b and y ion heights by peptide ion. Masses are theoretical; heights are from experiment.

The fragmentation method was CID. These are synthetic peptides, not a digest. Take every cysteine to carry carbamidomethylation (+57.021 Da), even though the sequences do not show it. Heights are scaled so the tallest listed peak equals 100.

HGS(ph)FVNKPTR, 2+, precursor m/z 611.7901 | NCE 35
1. mz:175.1190 h:5 annotation:y1
2. mz:195.0876 h:71 annotation:b2
3. mz:276.1666 h:4 annotation:y2
4. mz:362.0860 h:11 annotation:b3
5. mz:373.2194 h:100 annotation:y3
6. mz:431.2507 h:1 annotation:y7^2
7. mz:474.2104 h:3 annotation:b8^2
8. mz:501.3144 h:45 annotation:y4
9. mz:509.1544 h:21 annotation:b4
10. mz:514.7499 h:26 annotation:y8^2
11. mz:524.7343 h:5 annotation:b9^2
12. mz:543.2606 h:15 annotation:y9^2
13. mz:615.3573 h:9 annotation:y5
14. mz:714.4257 h:28 annotation:y6
15. mz:722.2657 h:30 annotation:b6
16. mz:850.3607 h:46 annotation:b7
17. mz:861.4941 h:66 annotation:y7
18. mz:947.4135 h:2 annotation:b8
19. mz:1028.4924 h:41 annotation:y8
20. mz:1048.4612 h:7 annotation:b9
21. mz:1085.5139 h:10 annotation:y9

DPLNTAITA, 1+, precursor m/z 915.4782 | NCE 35
1. mz:440.2140 h:1 annotation:b4
2. mz:541.2617 h:5 annotation:b5
3. mz:612.2988 h:26 annotation:b6
4. mz:725.3828 h:100 annotation:b7
5. mz:800.4512 h:2 annotation:y8
6. mz:826.4305 h:46 annotation:b8

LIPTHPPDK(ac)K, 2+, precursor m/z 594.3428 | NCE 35
1. mz:227.1754 h:2 annotation:b2
2. mz:317.2183 h:12 annotation:y2
3. mz:382.2085 h:3 annotation:y6^2
4. mz:481.2587 h:100 annotation:y8^2
5. mz:521.2900 h:1 annotation:b9^2
6. mz:529.2980 h:2 annotation:y4
7. mz:537.8007 h:3 annotation:y9^2
8. mz:562.3348 h:10 annotation:b5
9. mz:626.3508 h:15 annotation:y5
10. mz:763.4097 h:3 annotation:y6
11. mz:871.4672 h:10 annotation:b8
12. mz:961.5101 h:18 annotation:y8
13. mz:1041.5728 h:3 annotation:b9

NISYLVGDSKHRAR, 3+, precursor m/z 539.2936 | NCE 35
1. mz:175.1190 h:2 annotation:y1
2. mz:201.6322 h:1 annotation:y3^2
3. mz:228.1343 h:7 annotation:b2
4. mz:270.1617 h:1 annotation:y4^2
5. mz:315.1663 h:1 annotation:b3
6. mz:377.7252 h:6 annotation:y6^2
7. mz:435.2386 h:1 annotation:y7^2
8. mz:463.7494 h:9 annotation:y8^2
9. mz:478.2296 h:8 annotation:b4
10. mz:513.2836 h:17 annotation:y9^2
11. mz:569.8256 h:6 annotation:y10^2
12. mz:591.3137 h:1 annotation:b5
13. mz:651.3573 h:19 annotation:y11^2
14. mz:685.8624 h:5 annotation:b12^2
15. mz:690.3821 h:1 annotation:b6
16. mz:694.8733 h:100 annotation:y12^2
17. mz:721.3810 h:5 annotation:b13^2
18. mz:751.4153 h:2 annotation:y13^2
19. mz:754.4431 h:7 annotation:y6

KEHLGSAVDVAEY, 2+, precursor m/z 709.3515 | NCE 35
1. mz:311.1237 h:2 annotation:y2
2. mz:382.1609 h:3 annotation:y3
3. mz:395.2037 h:2 annotation:b3
4. mz:469.2405 h:3 annotation:b9^2
5. mz:481.2293 h:3 annotation:y4
6. mz:508.2878 h:4 annotation:b4
7. mz:518.7747 h:9 annotation:b10^2
8. mz:554.2933 h:20 annotation:b11^2
9. mz:565.3093 h:2 annotation:b5
10. mz:596.2562 h:3 annotation:y5
11. mz:618.8146 h:100 annotation:b12^2
12. mz:652.3413 h:3 annotation:b6
13. mz:695.3246 h:2 annotation:y6
14. mz:723.3784 h:3 annotation:b7
15. mz:822.4468 h:10 annotation:b8
16. mz:910.4153 h:3 annotation:y9
17. mz:937.4738 h:12 annotation:b9
18. mz:1023.4993 h:2 annotation:y10
19. mz:1036.5422 h:19 annotation:b10
20. mz:1107.5793 h:18 annotation:b11
21. mz:1160.5582 h:2 annotation:y11
22. mz:1236.6219 h:2 annotation:b12

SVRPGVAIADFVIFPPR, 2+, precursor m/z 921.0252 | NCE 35
1. mz:343.2088 h:8 annotation:b3
2. mz:369.2245 h:5 annotation:y3
3. mz:516.2929 h:5 annotation:y4
4. mz:557.3062 h:3 annotation:b11^2
5. mz:606.8404 h:2 annotation:b12^2
6. mz:629.3770 h:2 annotation:y5
7. mz:667.3886 h:2 annotation:b7
8. mz:728.4454 h:3 annotation:y6
9. mz:749.9245 h:2 annotation:y14^2
10. mz:780.4727 h:2 annotation:b8
11. mz:785.4431 h:1 annotation:b15^2
12. mz:827.9750 h:5 annotation:y15^2
13. mz:851.5098 h:3 annotation:b9
14. mz:875.5138 h:100 annotation:y7
15. mz:877.5092 h:18 annotation:y16^2
16. mz:966.5367 h:85 annotation:b10
17. mz:990.5407 h:5 annotation:y8
18. mz:1061.5779 h:8 annotation:y9
19. mz:1113.6051 h:3 annotation:b11
20. mz:1174.6619 h:5 annotation:y10
21. mz:1212.6736 h:4 annotation:b12
22. mz:1245.6990 h:9 annotation:y11
23. mz:1325.7576 h:7 annotation:b13
24. mz:1344.7675 h:2 annotation:y12
25. mz:1401.7889 h:1 annotation:y13
26. mz:1472.8260 h:16 annotation:b14
27. mz:1498.8417 h:31 annotation:y14

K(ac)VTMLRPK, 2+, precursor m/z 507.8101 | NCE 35
1. mz:244.1656 h:8 annotation:y2
2. mz:270.1812 h:18 annotation:b2
3. mz:371.2289 h:12 annotation:b3
4. mz:373.2231 h:2 annotation:y6^2
5. mz:386.2309 h:2 annotation:b6^2
6. mz:400.2667 h:12 annotation:y3
7. mz:422.7573 h:2 annotation:y7^2
8. mz:434.7573 h:2 annotation:b7^2
9. mz:502.2694 h:3 annotation:b4
10. mz:513.3508 h:7 annotation:y4
11. mz:615.3535 h:3 annotation:b5
12. mz:644.3912 h:15 annotation:y5
13. mz:745.4389 h:100 annotation:y6
14. mz:771.4545 h:19 annotation:b6
15. mz:844.5073 h:5 annotation:y7
16. mz:868.5073 h:7 annotation:b7

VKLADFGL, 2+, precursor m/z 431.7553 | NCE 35
1. mz:132.1019 h:7 annotation:y1
2. mz:189.1234 h:17 annotation:y2
3. mz:228.1707 h:51 annotation:b2
4. mz:264.1630 h:1 annotation:b5^2
5. mz:336.1918 h:27 annotation:y3
6. mz:337.6972 h:4 annotation:b6^2
7. mz:341.2547 h:25 annotation:b3
8. mz:366.2080 h:6 annotation:b7^2
9. mz:412.2918 h:69 annotation:b4
10. mz:451.2187 h:55 annotation:y4
11. mz:522.2559 h:13 annotation:y5
12. mz:527.3188 h:27 annotation:b5
13. mz:635.3399 h:100 annotation:y6
14. mz:674.3872 h:24 annotation:b6
15. mz:731.4086 h:30 annotation:b7
16. mz:763.4349 h:12 annotation:y7

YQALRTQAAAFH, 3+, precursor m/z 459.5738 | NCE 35
1. mz:156.0768 h:2 annotation:y1
2. mz:292.1292 h:22 annotation:b2
3. mz:363.1663 h:4 annotation:b3
4. mz:367.2032 h:3 annotation:b6^2
5. mz:374.1823 h:1 annotation:y3
6. mz:431.2325 h:5 annotation:b7^2
7. mz:445.2194 h:4 annotation:y4
8. mz:451.2356 h:5 annotation:y8^2
9. mz:507.7776 h:9 annotation:y9^2
10. mz:516.2565 h:4 annotation:y5
11. mz:543.2961 h:100 annotation:y10^2
12. mz:607.3254 h:9 annotation:y11^2
13. mz:611.3224 h:2 annotation:b11^2
14. mz:632.3515 h:1 annotation:b5
15. mz:733.3992 h:1 annotation:b6

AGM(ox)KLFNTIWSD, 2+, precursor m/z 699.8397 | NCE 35
1. mz:221.0768 h:5 annotation:y2
2. mz:276.1013 h:2 annotation:b3
3. mz:389.6995 h:14 annotation:b7^2
4. mz:404.1962 h:4 annotation:b4
5. mz:407.1561 h:42 annotation:y3
6. mz:440.2233 h:2 annotation:b8^2
7. mz:496.7653 h:5 annotation:b9^2
8. mz:517.2803 h:9 annotation:b5
9. mz:520.2402 h:7 annotation:y4
10. mz:589.8050 h:33 annotation:b10^2
11. mz:621.2878 h:9 annotation:y5
12. mz:633.3210 h:39 annotation:b11^2
13. mz:635.8105 h:3 annotation:y10^2
14. mz:664.3487 h:28 annotation:b6
15. mz:735.3308 h:12 annotation:y6
16. mz:778.3916 h:13 annotation:b7
17. mz:879.4393 h:14 annotation:b8
18. mz:882.3992 h:11 annotation:y7
19. mz:992.5234 h:100 annotation:b9
20. mz:995.4833 h:4 annotation:y8
21. mz:1123.5782 h:2 annotation:y9
22. mz:1178.6027 h:20 annotation:b10